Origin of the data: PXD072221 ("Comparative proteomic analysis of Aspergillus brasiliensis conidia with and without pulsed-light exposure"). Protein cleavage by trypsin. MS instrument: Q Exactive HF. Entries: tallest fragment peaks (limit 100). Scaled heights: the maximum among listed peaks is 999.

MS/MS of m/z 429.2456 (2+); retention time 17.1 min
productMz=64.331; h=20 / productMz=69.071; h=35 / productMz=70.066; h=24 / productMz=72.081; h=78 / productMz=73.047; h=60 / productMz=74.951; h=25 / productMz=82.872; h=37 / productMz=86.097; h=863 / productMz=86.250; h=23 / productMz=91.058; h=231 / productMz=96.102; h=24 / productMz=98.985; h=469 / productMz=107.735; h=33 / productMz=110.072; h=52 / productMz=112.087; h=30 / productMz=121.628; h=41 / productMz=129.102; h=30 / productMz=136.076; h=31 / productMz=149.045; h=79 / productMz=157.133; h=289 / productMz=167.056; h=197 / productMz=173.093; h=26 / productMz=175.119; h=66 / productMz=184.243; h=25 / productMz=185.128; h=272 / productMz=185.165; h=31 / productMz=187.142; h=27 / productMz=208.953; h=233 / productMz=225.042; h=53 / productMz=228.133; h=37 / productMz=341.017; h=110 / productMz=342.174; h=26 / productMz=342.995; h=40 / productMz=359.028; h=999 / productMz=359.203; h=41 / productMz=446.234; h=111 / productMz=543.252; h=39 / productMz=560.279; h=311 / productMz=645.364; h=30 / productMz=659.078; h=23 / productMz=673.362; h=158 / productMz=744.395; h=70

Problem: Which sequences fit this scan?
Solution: IAINSPSR
Certainty: 0.99

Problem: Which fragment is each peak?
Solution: y_1 = 175.119 | y_3 = 359.203 | y_4 = 446.234 | y_5 = 560.279 | y_6 = 673.362 | y_7 = 744.395 | b_2 = 185.128 | y_3-NH3 = 342.174 | y_5-NH3 = 543.252 | a_2 = 157.133 | internal-IN = 228.133 | imm(P) = 70.066 | imm(L/I) = 86.097 | imm(R-NH3) = 112.087

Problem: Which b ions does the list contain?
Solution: b2.

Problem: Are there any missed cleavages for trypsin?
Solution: No missed cleavages.

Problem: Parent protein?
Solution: 40S ribosomal protein S7 (ASPBRDRAFT_38579, A0A1L9UWV4), residues 7 to 14.

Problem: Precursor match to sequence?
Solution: 0.0 ppm, based on a calculated m/z of 429.2456.